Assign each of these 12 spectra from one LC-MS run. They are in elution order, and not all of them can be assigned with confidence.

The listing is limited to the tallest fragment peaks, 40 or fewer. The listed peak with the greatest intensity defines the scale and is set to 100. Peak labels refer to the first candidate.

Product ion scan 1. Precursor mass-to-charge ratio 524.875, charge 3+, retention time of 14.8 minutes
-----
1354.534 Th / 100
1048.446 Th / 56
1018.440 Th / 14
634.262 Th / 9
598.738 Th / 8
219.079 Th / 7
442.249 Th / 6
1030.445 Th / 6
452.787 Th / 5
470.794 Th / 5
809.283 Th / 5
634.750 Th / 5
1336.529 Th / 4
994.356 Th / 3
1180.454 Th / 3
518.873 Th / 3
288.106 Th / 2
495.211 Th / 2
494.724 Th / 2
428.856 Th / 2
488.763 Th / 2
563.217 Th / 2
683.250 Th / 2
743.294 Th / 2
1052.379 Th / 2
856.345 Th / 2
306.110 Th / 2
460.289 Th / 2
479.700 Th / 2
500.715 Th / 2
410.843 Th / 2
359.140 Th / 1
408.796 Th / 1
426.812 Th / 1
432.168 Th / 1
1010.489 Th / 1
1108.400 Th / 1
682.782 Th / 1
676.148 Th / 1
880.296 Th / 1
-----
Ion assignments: 219.079: b2 | 288.106: b3-18 | 306.110: b3 | 518.873: precursor-18^3+ | 634.262: y10^2+ | 1180.454: y9 | 1336.529: y11-18 | 1354.534: y11
Putative IDs:
#1 M[Oxidation]ASSNC[Carbamidomethyl]NC[Carbamidomethyl]IQDEK (prob. 80%)
#2 something unlisted (prob. 20%)

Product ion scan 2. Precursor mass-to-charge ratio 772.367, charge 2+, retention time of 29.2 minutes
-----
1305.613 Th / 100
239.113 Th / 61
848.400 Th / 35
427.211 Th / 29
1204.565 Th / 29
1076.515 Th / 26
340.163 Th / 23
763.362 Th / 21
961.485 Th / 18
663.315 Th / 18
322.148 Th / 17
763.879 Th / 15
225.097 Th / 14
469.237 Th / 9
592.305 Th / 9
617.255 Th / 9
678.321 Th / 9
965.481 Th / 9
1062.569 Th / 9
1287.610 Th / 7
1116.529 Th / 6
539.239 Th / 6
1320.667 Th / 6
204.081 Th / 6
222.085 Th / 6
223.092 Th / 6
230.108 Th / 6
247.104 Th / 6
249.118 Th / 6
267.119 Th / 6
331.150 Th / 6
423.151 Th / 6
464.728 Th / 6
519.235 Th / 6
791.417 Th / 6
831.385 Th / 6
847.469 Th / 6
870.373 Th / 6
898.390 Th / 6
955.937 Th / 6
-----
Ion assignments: 239.113: b2 | 322.148: b3-18 | 340.163: b3 | 663.315: y6 | 678.321: b6-18 | 763.362: precursor-18^2+ | 831.385: y8-17 | 848.400: y8 | 961.485: y9 | 1076.515: y10 | 1204.565: y11 | 1287.610: y12-18 | 1305.613: y12
Putative IDs:
#1 THTQDLGQAGSC[Carbamidomethyl]LR (prob. 90%)

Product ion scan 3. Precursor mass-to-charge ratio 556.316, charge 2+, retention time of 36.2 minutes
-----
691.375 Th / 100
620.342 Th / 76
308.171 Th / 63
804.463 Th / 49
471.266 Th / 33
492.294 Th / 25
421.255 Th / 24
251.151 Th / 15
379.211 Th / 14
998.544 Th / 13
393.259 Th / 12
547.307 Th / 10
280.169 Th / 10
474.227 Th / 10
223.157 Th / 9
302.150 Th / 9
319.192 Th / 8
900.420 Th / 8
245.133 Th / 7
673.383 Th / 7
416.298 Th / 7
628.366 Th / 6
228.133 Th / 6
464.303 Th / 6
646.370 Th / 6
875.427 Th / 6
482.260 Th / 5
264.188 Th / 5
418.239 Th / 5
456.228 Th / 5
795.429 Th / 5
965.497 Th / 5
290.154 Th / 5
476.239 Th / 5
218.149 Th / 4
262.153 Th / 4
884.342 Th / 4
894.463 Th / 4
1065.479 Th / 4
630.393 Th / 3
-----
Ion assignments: 218.149: y2 | 223.157: int(HL-28) | 251.151: int(HL) | 302.150: int(PGF) | 308.171: b3 | 319.192: y3 | 379.211: int(GHLA) | 393.259: a4 | 421.255: b4 | 471.266: y9^2+ | 492.294: b5 | 547.307: precursor-18^2+ | 620.342: y6 | 628.366: b7-18 | 646.370: b7 | 691.375: y7 | 804.463: y8 | 998.544: y10
Putative IDs:
#1 IGHLAPGFTAK (prob. 99%)

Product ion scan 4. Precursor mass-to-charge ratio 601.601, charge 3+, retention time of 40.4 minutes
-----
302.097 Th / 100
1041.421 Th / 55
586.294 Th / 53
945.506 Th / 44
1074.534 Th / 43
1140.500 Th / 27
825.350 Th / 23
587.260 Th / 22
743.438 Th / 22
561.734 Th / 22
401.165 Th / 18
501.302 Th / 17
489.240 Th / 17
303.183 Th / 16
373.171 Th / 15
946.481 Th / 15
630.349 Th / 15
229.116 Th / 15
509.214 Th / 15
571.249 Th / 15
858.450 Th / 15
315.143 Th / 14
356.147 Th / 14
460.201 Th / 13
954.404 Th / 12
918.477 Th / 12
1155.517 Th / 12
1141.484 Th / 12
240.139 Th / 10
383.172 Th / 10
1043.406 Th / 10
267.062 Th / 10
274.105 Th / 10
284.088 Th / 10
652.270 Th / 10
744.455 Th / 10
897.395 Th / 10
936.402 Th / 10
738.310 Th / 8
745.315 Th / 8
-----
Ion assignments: 274.105: a3 | 284.088: b3-18 | 302.097: b3 | 373.171: a4 | 401.165: b4 | 509.214: int(HQQD) | 587.260: b6 | 652.270: y11^2+
Putative IDs:
#1 DGEVVSESTQHQQDIM (prob. 90%)

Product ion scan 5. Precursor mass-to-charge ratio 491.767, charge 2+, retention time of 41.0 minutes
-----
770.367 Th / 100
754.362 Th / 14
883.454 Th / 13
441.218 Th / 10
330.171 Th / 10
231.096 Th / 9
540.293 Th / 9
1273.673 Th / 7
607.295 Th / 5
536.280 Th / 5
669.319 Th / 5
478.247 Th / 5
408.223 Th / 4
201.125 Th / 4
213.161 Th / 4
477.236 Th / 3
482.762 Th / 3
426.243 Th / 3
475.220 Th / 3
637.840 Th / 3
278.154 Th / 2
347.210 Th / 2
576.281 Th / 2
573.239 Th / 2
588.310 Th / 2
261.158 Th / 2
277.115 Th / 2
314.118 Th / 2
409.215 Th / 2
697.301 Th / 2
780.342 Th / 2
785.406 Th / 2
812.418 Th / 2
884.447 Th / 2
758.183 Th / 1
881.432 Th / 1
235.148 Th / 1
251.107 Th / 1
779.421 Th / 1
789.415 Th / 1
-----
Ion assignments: 213.161: b2 | 278.154: y2 | 441.218: y3 | 482.762: precursor-18^2+ | 540.293: y4 | 669.319: y5 | 770.367: y6 | 883.454: y7
Putative IDs:
#1 VITEVYMK (prob. 99%)

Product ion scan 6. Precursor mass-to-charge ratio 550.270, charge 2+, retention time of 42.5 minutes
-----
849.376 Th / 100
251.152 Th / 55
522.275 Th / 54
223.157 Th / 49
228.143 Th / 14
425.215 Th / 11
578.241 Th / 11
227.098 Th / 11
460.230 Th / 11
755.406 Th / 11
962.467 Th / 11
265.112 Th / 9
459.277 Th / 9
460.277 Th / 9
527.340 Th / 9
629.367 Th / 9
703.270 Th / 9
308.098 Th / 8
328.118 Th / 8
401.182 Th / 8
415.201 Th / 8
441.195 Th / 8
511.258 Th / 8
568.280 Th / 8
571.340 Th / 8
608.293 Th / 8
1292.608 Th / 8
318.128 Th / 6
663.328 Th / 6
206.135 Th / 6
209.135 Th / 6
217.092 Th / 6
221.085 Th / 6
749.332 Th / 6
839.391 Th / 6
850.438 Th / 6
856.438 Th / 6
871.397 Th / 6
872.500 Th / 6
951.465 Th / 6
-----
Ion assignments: 223.157: a2 | 251.152: b2 | 425.215: y3 | 522.275: y4 | 849.376: y7 | 962.467: y8
Putative IDs:
#1 HLPDDPMFK (prob. 85%)
#2 something unlisted (prob. 15%)

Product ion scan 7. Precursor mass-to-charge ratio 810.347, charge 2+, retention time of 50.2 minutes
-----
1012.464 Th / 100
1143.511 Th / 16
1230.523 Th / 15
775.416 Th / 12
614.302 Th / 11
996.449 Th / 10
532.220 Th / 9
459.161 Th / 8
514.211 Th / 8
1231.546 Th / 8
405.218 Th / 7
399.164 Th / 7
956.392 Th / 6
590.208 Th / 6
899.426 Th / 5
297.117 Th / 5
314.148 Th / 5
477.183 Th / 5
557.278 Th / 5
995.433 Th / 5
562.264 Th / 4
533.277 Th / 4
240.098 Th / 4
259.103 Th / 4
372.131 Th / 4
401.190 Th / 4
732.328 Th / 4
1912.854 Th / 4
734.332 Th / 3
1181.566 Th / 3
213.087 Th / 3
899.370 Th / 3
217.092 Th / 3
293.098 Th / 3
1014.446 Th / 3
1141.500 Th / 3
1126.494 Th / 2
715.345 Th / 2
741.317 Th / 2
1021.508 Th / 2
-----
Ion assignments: 259.103: b4 | 372.131: b5-18 | 459.161: b6-18 | 477.183: b6 | 557.278: y5 | 590.208: b7-18 | 614.302: y6 | 995.433: y10-17 | 1012.464: y10 | 1126.494: y11-17 | 1143.511: y11 | 1230.523: y12
Putative IDs:
#1 SGGGMSMPGPM[Oxidation]GPMGPR (prob. 55%)
#2 SGGGMSMP[Oxidation]GPMGPMGPR (prob. 30%)

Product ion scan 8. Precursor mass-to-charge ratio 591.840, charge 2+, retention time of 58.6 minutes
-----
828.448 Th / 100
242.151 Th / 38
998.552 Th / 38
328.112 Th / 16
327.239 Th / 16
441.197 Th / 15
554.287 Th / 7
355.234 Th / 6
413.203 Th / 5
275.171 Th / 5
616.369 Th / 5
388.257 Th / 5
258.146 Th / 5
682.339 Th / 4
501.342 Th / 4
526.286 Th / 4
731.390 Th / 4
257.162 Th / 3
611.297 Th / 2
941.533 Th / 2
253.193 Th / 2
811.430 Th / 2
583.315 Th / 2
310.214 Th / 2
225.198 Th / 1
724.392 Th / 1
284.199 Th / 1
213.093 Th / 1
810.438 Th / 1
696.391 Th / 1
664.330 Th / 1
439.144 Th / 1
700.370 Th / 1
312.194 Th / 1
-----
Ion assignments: 242.151: b3 | 257.162: y2-18 | 258.146: y2-17 | 275.171: y2 | 284.199: int(IGL) | 327.239: a4 | 355.234: b4 | 388.257: y3 | 441.197: int(LPDD) | 501.342: y4 | 554.287: int(PDDLI) | 616.369: y5 | 664.330: b7-18 | 682.339: b7 | 731.390: y6 | 810.438: y7-18 | 811.430: y7-17 | 828.448: y7 | 941.533: y8 | 998.552: y9
Putative IDs:
#1 AIGLPDDLIQK (prob. 99%)

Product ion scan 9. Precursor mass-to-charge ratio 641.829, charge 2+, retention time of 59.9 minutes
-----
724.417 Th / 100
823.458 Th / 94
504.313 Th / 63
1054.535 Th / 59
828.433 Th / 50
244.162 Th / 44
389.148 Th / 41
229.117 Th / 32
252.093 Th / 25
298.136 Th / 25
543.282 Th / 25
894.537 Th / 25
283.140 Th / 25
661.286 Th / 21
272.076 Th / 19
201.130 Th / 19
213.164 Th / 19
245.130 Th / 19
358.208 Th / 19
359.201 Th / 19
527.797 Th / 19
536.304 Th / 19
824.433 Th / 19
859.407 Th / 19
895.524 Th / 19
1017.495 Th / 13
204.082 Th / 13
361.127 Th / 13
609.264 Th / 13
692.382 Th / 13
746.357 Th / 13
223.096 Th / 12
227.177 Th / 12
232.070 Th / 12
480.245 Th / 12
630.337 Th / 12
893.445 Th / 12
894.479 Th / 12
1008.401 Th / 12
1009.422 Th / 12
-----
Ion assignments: 229.117: b2 | 358.208: int(PFL) | 389.148: b3 | 504.313: y4 | 823.458: y7 | 1054.535: y9
Putative IDs:
#1 VEC[Carbamidomethyl]AVGYPFLK (prob. 90%)

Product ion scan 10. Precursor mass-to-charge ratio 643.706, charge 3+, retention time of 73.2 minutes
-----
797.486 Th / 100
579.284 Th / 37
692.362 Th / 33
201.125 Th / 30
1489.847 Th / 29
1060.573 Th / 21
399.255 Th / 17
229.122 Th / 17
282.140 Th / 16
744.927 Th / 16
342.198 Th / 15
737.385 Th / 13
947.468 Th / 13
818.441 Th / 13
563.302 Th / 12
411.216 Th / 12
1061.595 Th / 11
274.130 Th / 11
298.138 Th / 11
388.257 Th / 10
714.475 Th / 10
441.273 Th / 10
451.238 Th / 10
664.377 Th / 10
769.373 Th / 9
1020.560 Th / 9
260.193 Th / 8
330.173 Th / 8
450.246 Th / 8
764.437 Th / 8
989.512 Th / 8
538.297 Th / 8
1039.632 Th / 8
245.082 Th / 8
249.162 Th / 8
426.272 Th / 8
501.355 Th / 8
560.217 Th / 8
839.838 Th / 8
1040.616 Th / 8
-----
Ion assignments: 201.125: a2 | 229.122: b2 | 260.193: y2 | 342.198: b3 | 388.257: y4 | 399.255: y8^2+ | 441.273: b4 | 538.297: int(PQAIAG) | 744.927: y15^2+ | 797.486: y8 | 1039.632: y10
Putative IDs:
#1 VELVPPSPAEIPQAIAGIK (prob. 90%)

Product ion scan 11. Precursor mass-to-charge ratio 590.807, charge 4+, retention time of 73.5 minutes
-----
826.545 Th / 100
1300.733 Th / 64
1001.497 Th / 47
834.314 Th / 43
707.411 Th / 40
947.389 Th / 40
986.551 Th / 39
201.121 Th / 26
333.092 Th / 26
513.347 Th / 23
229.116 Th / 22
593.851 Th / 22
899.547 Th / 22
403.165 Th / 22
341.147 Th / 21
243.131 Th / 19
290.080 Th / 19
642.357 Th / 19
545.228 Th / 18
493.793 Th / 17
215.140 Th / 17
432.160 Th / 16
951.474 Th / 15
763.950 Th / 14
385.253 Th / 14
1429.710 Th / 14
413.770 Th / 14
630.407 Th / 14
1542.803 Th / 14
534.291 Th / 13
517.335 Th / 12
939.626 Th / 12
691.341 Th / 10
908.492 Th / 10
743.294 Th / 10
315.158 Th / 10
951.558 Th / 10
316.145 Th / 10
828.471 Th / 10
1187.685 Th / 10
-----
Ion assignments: 290.080: int(C[Carbamidomethyl]E) | 333.092: b3 | 403.165: int(LC[Carbamidomethyl]E) | 432.160: b4 | 493.793: y9^2+ | 513.347: y4 | 593.851: y11^2+ | 642.357: y12-17^2+ | 707.411: y13^2+ | 763.950: y14^2+ | 828.471: y15^2+ | 834.314: b7 | 899.547: y8 | 908.492: y16^2+ | 947.389: b8 | 1300.733: y12
Putative IDs:
#1 DGC[Carbamidomethyl]VLC[Carbamidomethyl]ELINSLSSGNKPIRK (prob. 99%)

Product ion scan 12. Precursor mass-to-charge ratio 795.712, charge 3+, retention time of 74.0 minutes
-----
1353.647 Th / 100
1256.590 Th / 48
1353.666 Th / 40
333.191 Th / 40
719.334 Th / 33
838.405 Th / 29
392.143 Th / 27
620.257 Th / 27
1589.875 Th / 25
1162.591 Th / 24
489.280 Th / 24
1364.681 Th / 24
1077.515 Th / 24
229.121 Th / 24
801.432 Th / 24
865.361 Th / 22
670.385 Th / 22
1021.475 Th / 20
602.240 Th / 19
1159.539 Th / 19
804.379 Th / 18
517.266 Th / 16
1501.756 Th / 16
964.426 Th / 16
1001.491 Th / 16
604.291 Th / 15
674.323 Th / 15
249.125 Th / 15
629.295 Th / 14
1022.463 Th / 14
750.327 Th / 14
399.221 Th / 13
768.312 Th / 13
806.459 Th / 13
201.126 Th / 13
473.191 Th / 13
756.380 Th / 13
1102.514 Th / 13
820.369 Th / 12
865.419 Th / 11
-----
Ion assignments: 201.126: a2 | 229.121: b2 | 333.191: y2 | 392.143: int(FED) | 399.221: int(DVIA) | 489.280: y4 | 602.240: b5-18 | 620.257: b5 | 719.334: b6 | 838.405: y7 | 1102.514: y9 | 1159.539: y10 | 1256.590: y11 | 1353.647: y12
Putative IDs:
#1 VEFEDVIAEPPGTYSFDGVWK (prob. 99%)

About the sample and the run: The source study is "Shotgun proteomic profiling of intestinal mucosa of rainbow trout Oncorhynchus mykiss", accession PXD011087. Sample source (organism): Oncorhynchus mykiss. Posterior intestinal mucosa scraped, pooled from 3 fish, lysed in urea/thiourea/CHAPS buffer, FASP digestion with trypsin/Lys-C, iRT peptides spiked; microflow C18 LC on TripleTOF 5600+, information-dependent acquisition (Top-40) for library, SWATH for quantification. Conditions of this sample: material: posterior intestinal mucosa; treatment: mock exposure (sterile tryptic soya broth); time: 3 days post exposure; extract: FASP tryptic digest. Digested with trypsin. Note that the instrument was TripleTOF 5600.